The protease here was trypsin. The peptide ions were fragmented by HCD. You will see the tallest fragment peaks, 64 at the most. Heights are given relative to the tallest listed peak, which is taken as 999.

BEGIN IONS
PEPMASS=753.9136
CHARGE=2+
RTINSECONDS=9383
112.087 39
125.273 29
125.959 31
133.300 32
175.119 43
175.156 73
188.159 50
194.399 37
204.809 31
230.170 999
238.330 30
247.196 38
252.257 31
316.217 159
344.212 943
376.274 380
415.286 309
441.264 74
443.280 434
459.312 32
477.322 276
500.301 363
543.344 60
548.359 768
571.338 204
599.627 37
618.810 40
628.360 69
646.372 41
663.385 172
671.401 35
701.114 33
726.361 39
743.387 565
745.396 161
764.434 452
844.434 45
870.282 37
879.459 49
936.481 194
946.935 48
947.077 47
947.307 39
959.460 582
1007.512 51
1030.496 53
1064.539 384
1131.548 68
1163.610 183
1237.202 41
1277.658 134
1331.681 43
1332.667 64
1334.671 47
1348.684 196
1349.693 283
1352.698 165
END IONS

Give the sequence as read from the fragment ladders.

For precursor m/z 753.9136 and charge 2+: neutral mass 1505.813 Da.

y ladder, starting at 19.018 for water plus a proton, read from the C-terminus:
y1 376.274: +357.256 = K(+229.16)
y2 477.322: +101.048 = T
y3 548.359: +71.037 = A
y4 663.385: +115.026 = D
y5 764.434: +101.049 = T
y6 879.459: +115.025 = D
y7 936.481: +57.022 = G
y8 1007.512: +71.031 = A
y9 1064.539: +57.027 = G
y10 1163.610: +99.071 = V
Delta (MH+ - last y): 343.21 = N with the terminal +229.16

b series | from N-terminus | start H+ (1.007):
b1 344.212: +343.205 = N with the terminal +229.16
b2 443.280: +99.068 = V
b3 500.301: +57.021 = G
b4 571.338: +71.037 = A
b5 628.360: +57.022 = G
b6 743.387: +115.027 = D
b7 844.434: +101.047 = T
b8 959.460: +115.026 = D
b9 1030.496: +71.036 = A
b10 1131.548: +101.052 = T
The gap from the last b ion to the whole peptide (MH+, less water) is 357.26, which corresponds to K(+229.16)

The peptide comes out as [+229.1629]-NVGAGDTDATK[+229.1629], calculated mass 1505.809 Da.

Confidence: 99%
Peak identities: tag ion (230.170), b_1 (344.212), y_3 (548.359), b_8 (959.460), b_6 (743.387), y_5 (764.434), b_2 (443.280), y_9 (1064.539), y_1 (376.274), b_3 (500.301), a_2 (415.286), y_2 (477.322), b_4 (571.338), y_7 (936.481), y_10 (1163.610), y_4 (663.385), precursor-NH3^2+ (745.396), a_1 (316.217), b_5 (628.360), b_10 (1131.548), a_4 (543.344), b_9 (1030.496), y_8 (1007.512), y_6 (879.459), b_7 (844.434), b_6-NH3 (726.361), y_2-H2O (459.312)